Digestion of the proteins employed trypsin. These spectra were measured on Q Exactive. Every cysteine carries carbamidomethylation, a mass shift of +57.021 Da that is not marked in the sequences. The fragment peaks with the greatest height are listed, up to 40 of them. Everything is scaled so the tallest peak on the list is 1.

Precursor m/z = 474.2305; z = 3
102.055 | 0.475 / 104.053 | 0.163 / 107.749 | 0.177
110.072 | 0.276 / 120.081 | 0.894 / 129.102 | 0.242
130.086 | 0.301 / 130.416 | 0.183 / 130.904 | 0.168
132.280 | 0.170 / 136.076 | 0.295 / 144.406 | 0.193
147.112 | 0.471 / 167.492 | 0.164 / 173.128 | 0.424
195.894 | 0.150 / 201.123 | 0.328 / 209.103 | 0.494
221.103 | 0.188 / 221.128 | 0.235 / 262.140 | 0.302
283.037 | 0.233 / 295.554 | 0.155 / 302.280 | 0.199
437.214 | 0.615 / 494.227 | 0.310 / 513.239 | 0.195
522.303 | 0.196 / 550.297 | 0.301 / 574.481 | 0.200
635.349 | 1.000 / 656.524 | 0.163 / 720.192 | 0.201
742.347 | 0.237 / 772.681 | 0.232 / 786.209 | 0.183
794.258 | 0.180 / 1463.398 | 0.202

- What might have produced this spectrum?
  AHLDIETFTMDK, 0.99

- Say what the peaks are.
  147.112,y1
262.140,y2
494.227,y4
742.347,y6
209.103,b2
437.214,b4
550.297,b5
129.102,y1-H2O
130.086,y1-NH3
522.303,a5
102.055,Imm-E
104.053,Imm-M
110.072,Imm-H
120.081,Imm-F